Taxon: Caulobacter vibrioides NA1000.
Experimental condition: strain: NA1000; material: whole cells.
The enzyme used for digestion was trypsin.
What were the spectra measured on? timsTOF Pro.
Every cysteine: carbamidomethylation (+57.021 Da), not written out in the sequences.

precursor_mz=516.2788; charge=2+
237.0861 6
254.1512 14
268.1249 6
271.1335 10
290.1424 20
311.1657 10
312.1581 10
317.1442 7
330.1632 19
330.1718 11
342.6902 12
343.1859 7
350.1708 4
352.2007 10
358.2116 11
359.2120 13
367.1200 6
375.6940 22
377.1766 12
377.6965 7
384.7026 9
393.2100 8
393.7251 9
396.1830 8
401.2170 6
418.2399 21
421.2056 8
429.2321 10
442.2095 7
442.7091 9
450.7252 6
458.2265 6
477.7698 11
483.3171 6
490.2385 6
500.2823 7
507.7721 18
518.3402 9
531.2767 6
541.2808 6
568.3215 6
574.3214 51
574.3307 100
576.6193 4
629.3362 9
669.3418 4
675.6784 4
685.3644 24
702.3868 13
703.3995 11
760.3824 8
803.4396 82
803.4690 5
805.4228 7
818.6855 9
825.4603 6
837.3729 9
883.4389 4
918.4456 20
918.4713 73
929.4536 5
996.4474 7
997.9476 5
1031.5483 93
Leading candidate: LDTQGVKDR
ID confidence: 0.99
Modifications: none
Elemental formula: C42H74N14O16
Theoretical neutral mass: 1030.5407 Da
Error: +2.3 ppm
Backbone bonds with an ion: 6 of 8
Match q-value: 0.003
Protein match: Small ribosomal subunit protein uS12 (rpsL, B8H416)
Location: 102-110
Organism: Caulobacter vibrioides
Precursor neutral mass: 1030.543 Da
Residues whose order the peaks leave open: G5-V6, D8-R9
Peak annotations:
290.1424 → y2
312.1581 → b3-H2O
330.1632 → b3
342.6902 → y6-H2O++
343.1859 → y6-NH3++
393.2100 → y7-H2O++
401.2170 → y3-NH3
418.2399 → y3
450.7252 → y8-H2O++
458.2265 → b4
500.2823 → y4-NH3
507.7721 → parent-NH3++
574.3307 → y5
685.3644 → y6-NH3
702.3868 → y6
803.4396 → y7
918.4713 → y8
1031.5483 → parent